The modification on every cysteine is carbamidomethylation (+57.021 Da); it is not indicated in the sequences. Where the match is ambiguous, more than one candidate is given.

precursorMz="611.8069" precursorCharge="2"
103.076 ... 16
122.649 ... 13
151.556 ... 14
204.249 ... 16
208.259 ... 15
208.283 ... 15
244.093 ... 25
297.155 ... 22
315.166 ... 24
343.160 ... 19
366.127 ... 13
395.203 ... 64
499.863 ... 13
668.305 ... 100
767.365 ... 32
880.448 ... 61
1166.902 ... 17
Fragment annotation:
mz,ion
395.203,y3
668.305,y6
767.365,y7
880.448,y8
244.093,b3
343.160,b4
315.166,a4
Match: ADGVLVGTDGRY
Estimated confidence: 90%
Runners-up: n/a
Mass error: +0.2 ppm; Backbone bonds with an ion: 5 of 11; Neutral mass: 1221.599 Da; Termini: one end was not made by the enzyme

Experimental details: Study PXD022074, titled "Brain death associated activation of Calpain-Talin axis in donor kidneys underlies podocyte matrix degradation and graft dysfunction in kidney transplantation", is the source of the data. The sample is from Homo sapiens. The sample: run type: fraction series; material: kidney cortex biopsy, pooled; fraction: gel slice 24. Digested with trypsin. Instrument | Q Exactive HF.